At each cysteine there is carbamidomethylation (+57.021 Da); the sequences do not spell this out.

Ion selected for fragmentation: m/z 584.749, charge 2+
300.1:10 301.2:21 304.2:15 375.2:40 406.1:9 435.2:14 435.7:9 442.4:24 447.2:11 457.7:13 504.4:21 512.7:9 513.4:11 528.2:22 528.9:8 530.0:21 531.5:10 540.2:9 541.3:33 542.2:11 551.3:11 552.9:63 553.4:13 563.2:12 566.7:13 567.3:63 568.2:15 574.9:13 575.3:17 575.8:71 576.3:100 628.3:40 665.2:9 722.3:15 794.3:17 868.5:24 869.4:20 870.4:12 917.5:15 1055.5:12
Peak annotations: 304.2 (y2 +ER), 375.2 (y3 +A), 504.4 (y4 +E), 575.3 (y5 +A), 722.3 (y6 +M(ox)), 869.4 (y7 +M(ox)), 435.2 (y7++), 1055.5 (y9 +GE), 528.2 (y9++), 300.1 (b3 +IGE), 447.2 (b4 +M(ox)), 665.2 (b6 +M(ox)A), 794.3 (b7 +E), 575.8 (precursor-H2O++), 870.4 (y7 13C)
Peptide: IGEM(ox)M(ox)AEAER
Confidence in the match: very strong
Bond coverage: 7 of 9; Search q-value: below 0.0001; From protein: indole-3-glycerol-phosphate synthase (AB1Y20_003223, A0AB34JD35); Protein positions: 235-244; Residues the ladder does not order: G2-E3, E9-R10

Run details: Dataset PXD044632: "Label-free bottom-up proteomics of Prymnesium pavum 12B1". Species: Prymnesium parvum. enzyme=trypsin. Measured on Orbitrap Fusion (CID). MS2 resolution: low (0.5 m/z tolerance).